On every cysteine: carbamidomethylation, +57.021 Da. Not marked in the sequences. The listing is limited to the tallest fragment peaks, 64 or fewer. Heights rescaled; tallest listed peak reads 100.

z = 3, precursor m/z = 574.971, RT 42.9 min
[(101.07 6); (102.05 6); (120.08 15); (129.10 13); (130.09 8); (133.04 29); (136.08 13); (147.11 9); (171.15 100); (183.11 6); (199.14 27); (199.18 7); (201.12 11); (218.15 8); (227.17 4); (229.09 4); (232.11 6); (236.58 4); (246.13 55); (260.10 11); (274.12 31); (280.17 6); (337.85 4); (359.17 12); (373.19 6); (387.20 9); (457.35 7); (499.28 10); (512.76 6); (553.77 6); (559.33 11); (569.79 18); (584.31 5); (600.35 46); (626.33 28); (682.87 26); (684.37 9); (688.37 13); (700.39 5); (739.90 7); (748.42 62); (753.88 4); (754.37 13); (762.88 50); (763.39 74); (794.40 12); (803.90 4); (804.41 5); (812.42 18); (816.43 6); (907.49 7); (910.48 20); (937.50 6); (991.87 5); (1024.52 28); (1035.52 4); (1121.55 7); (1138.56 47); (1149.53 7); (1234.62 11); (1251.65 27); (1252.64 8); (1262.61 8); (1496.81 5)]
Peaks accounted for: 147.11 y1 +K, 218.15 y2 +A, 600.35 y5 +PRE, 910.48 y7 +FY, 1024.52 y8 +N, 512.76 y8 2+, 1138.56 y9 +N, 569.79 y9 2+, 1251.65 y10 +L, 626.33 y10 2+, 682.87 y11 2+ +L, 762.88 y12 2+ +C, 812.42 y13 2+ +V, 199.14 b2 +VV, 359.17 b3 +C, 129.10 y1-H2O, 130.09 y1-NH3, 201.12 y2-NH3, 1121.55 y9-NH3, 1234.62 y10-NH3, 753.88 y12-H2O 2+, 754.37 y12-NH3 2+, 803.90 y13-NH3 2+, 171.15 a2, 199.18 internal LL-CO, 227.17 internal LL, 229.09 internal NN, 232.11 internal VC-CO, 246.13 internal CL-CO, 260.10 internal VC, 274.12 internal CL, 373.19 internal VCL, 387.20 internal CLL, 102.05 immonium E, 120.08 immonium F, 133.04 immonium C(cam), 136.08 immonium Y, 763.39 y12 2+ isotope, 804.41 y13-NH3 2+ isotope
What it could be:
* VVCLLNNFYPREAK | 99%
Mods: only the fixed ones
Theoretical neutral mass: 1721.8923 Da

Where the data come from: Species: Homo sapiens. Dissociation method: HCD.